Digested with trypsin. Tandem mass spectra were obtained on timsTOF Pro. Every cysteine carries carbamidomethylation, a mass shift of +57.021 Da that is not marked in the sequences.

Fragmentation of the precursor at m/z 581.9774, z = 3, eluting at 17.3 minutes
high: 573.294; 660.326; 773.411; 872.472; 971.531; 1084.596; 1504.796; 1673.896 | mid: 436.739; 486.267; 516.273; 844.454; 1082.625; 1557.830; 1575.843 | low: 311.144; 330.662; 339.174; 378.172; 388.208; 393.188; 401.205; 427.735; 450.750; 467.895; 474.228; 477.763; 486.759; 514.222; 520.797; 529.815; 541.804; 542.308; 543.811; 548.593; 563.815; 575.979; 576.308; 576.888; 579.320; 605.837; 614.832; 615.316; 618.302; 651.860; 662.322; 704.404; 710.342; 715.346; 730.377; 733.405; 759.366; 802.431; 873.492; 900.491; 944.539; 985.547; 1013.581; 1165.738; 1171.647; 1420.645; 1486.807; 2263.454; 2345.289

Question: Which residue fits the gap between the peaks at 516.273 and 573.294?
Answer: A residue mass of 57.021, that of glycine (G), matches the observed gap of 57.021.

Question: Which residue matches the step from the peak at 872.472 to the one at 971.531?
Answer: Measured gap 99.059 versus residue mass 99.068: a match to valine (V).

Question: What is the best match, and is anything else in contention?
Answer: APAPSHTPIVISGPSGAGK
Confidence in the match: 99%

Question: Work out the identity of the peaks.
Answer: y8 2+ at 330.662; int. APSH at 393.188; y5-H2O at 401.205; b9-H2O 2+ at 427.735; b9 2+ at 436.739; b10 2+ at 486.267; y6 at 516.273; y12 2+ at 541.804; y7 at 573.294; prec-H2O 3+ at 575.979; prec-NH3 3+ at 576.308; b13-H2O 2+ at 605.837; b13 2+ at 614.832; y14-H2O 2+ at 651.860; y8 at 660.326; b7 at 662.322; b8 at 759.366; y9 at 773.411; b9 at 872.472; b10 at 971.531; y11 at 985.547; y12 at 1082.625; b11 at 1084.596; b12 at 1171.647; y16-H2O at 1486.807; y16 at 1504.796; y17-H2O at 1557.830; y17 at 1575.843

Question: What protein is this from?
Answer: Guanylate kinase (PDIGIT_LOCUS11848, A0A9W4UMJ0), residues 51 to 69.

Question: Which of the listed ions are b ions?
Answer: b7, b8, b9, b10, b11, b12 and b13.

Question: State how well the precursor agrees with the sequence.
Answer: Compared with the calculated m/z (581.9845), the error amounts to -12.1 ppm.